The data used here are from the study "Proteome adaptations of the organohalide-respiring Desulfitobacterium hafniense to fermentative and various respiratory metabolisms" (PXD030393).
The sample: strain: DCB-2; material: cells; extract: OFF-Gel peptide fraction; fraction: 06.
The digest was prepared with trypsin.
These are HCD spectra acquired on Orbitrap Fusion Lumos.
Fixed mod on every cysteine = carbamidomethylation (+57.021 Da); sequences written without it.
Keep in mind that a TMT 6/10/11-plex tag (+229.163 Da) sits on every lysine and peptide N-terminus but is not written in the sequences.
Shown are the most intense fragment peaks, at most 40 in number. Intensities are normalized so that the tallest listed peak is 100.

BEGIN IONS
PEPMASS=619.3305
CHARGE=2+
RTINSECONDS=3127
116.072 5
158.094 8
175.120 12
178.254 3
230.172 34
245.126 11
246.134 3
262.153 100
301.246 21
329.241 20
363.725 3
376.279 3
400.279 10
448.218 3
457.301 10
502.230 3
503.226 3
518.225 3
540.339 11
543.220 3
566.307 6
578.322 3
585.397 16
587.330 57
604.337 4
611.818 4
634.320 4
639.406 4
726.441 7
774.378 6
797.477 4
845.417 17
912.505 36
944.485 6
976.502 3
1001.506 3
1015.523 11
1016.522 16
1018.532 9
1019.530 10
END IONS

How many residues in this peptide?
The peptide has 10 residues.

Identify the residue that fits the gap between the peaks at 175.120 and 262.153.
Difference 87.033, in line with serine (S) (residue mass 87.032).

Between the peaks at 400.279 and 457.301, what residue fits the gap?
Observed 57.022, residue mass 57.021, matched to glycine (G).

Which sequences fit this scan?
VAGM(ox)VSADSR
Probability correct: 0.99

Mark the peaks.
y1-17 (158.094), y1 (175.120), intact tag (230.172), y2-17 (245.126), y2 (262.153), a1 (301.246), b1 (329.241), b2 (400.279), y4 (448.218), b3 (457.301), y5-17 (518.225), b4-64 (540.339), prec-64^2 (587.330), b4 (604.337), y6 (634.320), b5-64 (639.406), b6-64 (726.441), y8-64 (774.378), b7-64 (797.477), y9-64 (845.417), b8-64 (912.505), b8 (976.502)

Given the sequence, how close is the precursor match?
Error +10.4 ppm vs. calculated m/z 619.3240.

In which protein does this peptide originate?
Uncharacterized protein (Dhaf_1041, B8FZM7), residues 43 to 52.

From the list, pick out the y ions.
y1, y2, y4 and y6.